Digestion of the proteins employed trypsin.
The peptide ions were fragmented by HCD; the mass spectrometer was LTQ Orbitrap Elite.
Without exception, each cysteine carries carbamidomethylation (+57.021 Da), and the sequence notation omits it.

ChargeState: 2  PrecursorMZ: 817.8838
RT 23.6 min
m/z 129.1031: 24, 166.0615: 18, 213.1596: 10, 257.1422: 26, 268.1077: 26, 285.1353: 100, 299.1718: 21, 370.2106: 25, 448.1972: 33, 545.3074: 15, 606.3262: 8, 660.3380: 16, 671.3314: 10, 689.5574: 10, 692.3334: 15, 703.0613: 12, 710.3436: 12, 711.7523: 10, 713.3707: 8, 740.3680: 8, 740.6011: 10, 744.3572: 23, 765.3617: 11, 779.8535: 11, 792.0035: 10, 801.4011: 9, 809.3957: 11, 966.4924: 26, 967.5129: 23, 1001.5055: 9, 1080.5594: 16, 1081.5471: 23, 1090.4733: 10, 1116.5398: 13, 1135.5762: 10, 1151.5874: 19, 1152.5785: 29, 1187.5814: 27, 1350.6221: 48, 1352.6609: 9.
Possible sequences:
1) FHYADNQVDLNGNK (confident, 99%)
Formula: C71H103N21O24
Calculated mass: 1633.7485 Da
Precursor mass error: +2.8 ppm
Explained intensity: 46%
Backbone bonds with an ion: 7 of 13
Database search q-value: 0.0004
Fragment assignments:
- 285.1353: b_2
- 1350.6221: y_12
- 448.1972: b_3
- 1187.5814: y_11
- 257.1422: a_2
- 129.1031: y_1-H2O
- 744.3572: y_13++
- 660.3380: y_6
- 545.3074: y_5
- 1116.5398: y_10
- 1090.4733: b_9
- 1001.5055: y_9